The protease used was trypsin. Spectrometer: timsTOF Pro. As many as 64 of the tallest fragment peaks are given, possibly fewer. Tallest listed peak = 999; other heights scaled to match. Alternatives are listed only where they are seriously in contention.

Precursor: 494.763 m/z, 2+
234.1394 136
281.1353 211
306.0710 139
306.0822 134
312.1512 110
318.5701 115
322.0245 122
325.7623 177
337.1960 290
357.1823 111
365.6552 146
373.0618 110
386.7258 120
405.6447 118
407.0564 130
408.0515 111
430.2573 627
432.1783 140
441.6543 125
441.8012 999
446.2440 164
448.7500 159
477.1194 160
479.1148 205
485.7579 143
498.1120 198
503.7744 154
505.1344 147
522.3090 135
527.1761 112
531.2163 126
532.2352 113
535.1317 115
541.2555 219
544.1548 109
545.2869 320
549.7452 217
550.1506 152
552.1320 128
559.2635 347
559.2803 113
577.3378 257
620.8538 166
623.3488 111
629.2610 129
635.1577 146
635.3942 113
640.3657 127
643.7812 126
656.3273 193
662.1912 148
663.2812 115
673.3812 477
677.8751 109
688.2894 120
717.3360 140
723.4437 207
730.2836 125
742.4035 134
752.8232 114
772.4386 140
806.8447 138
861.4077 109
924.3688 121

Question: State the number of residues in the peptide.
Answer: A total of 9 residues.

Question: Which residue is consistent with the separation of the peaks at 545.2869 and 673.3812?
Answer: Gap: 128.0943 | Match: lysine (K) | Residue mass: 128.0950

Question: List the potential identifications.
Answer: {"DTVKDPVSK": "99%"}

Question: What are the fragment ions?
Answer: 234.1394 y2 | 337.1960 y6++ | 386.7258 y7++ | 430.2573 y4 | 485.7579 p-H2O++ | 541.2555 b5-H2O | 545.2869 y5 | 559.2803 b5 | 656.3273 b6 | 673.3812 y6 | 772.4386 y7

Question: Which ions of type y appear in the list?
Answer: y2, y4, y5, y6 and y7.

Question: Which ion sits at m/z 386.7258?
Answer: At m/z 386.7258 the ion is y7++, which denotes the last 7 residues (VKDPVSK), charge 2+.